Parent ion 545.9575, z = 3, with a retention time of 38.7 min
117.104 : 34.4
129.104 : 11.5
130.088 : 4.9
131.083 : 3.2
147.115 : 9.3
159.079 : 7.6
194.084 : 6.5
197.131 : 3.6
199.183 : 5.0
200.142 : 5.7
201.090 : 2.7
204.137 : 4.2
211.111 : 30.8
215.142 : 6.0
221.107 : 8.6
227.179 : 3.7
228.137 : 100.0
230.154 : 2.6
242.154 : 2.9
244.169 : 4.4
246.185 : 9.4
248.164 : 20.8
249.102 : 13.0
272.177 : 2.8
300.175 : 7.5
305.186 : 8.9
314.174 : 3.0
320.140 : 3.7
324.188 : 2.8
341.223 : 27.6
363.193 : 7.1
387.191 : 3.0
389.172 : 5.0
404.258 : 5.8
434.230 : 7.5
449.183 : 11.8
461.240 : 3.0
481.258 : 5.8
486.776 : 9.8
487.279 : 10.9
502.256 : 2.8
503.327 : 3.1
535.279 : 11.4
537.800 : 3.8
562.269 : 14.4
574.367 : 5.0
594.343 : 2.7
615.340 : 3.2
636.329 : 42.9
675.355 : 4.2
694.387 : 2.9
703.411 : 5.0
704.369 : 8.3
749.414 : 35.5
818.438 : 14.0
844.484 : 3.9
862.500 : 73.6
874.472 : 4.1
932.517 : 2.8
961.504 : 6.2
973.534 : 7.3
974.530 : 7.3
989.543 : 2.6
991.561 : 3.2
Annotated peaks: y1+ (147.115) | y4+ (461.240) | y6+ (704.369) | y8+ (874.472) | y9+ (961.504) | y9++ (481.258) | y10++ (537.800) | y11++ (594.343) | y13++ (694.387) | b2+ (249.102) | b3+ (320.140) | b4+ (449.183) | b5+ (562.269) | b6+ (675.355) | y1-H2O+ (129.104) | y1-NH3+ (130.088) | y2-H2O+ (200.142) | a2+ (221.107)
Assignment: (-17.03)-QHAELISGIDKENAK
Conf.: confident, 99%
Modified residues: cyclisation to pyroglutamate on the N-terminus | Theoretical neutral mass: 1634.8264 Da | Taxon: Carnobacterium maltaromaticum | Neutral mass: 1634.851 Da
Apparently also in the isolation window: TGLDEAVVTGK, charge 2, m/z 545.30; its peaks: b2+ (159.079) | y2+ (204.137) | y3+ (305.186) | b4+ (387.191) | y4+ (404.258) | y5+ (503.327) | y6+ (574.367) | y7+ (703.411) | y8+ (818.438)

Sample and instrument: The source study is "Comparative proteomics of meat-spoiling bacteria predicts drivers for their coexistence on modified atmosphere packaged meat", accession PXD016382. Conditions of this sample: material: bacterial cells; medium: meat simulation medium; time: exponential growth phase. Digestion protease: trypsin. The instrument in this experiment was Q Exactive HF-X; ions were fragmented by HCD.